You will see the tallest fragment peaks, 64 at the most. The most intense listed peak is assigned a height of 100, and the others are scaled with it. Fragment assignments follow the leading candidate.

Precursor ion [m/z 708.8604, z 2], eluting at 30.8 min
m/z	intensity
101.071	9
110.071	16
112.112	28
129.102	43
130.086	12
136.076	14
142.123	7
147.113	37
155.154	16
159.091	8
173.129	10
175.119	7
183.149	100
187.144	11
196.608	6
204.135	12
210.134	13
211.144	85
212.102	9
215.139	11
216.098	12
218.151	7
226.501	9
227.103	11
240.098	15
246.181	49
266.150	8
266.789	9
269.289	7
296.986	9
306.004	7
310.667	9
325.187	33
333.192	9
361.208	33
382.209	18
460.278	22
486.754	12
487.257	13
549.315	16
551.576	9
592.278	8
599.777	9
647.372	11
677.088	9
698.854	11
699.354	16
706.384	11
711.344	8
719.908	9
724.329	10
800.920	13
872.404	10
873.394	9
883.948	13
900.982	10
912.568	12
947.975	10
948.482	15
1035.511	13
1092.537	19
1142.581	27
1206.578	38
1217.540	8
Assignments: 101.071: imm. Q; 112.112: a1; 129.102: y1-H2O; 130.086: y1-NH3; 147.113: y1; 183.149: a2; 211.144: b2; 246.181: y2; 325.187: b3; 361.208: y3; 382.209: b4; 460.278: y4; 706.384: y6; 711.344: b7; 948.482: y8; 1035.511: y9; 1092.537: y10; 1142.581: y11-CH4SO; 1206.578: y11
Top candidate: (+26.02)-LANGSNQM(+15.99)VVDVK
Chance of being right: 85%
Also possible: anything else (15%)
Error: -1.1 ppm
Explained intensity: 56%
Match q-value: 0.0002

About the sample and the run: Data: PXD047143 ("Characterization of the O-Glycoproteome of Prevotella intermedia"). The sample was taken from Prevotella intermedia ATCC 25611 = DSM 20706. Recorded for this sample: strain: ATCC 25611. Proteins were cut into peptides with trypsin. Mass spectrometer: Orbitrap Fusion Lumos.